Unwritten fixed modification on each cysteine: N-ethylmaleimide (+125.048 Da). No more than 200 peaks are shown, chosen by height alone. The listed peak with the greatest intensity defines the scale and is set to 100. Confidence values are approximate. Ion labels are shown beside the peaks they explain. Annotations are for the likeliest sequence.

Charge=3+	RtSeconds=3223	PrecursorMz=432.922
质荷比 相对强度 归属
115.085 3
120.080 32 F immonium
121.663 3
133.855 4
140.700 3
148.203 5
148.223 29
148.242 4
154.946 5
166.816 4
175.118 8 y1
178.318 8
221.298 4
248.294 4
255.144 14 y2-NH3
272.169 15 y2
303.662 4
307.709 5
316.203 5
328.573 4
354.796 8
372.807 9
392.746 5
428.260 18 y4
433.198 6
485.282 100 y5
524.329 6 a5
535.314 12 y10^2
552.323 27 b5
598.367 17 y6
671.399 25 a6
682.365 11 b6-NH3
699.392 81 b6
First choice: NLRPAFLGGVPR (prob. 99%)
PTMs: none
Elemental formula: C59H97N19O14
Calculated monoisotopic mass: 1295.7462 Da
Explained intensity: 75%
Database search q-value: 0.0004
Measured neutral mass: 1295.744 Da
Residues whose order the peaks leave open: N1-L2, R3-A5, G9-V10

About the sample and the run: The study's record names Yarrowia lipolytica and Rhodotorula toruloides. The sample: strain: IFO0880; material: cells; method: label-free data-dependent acquisition, Orbitrap Fusion Lumos. The proteins underwent trypsin digestion. Fragmentation type: HCD.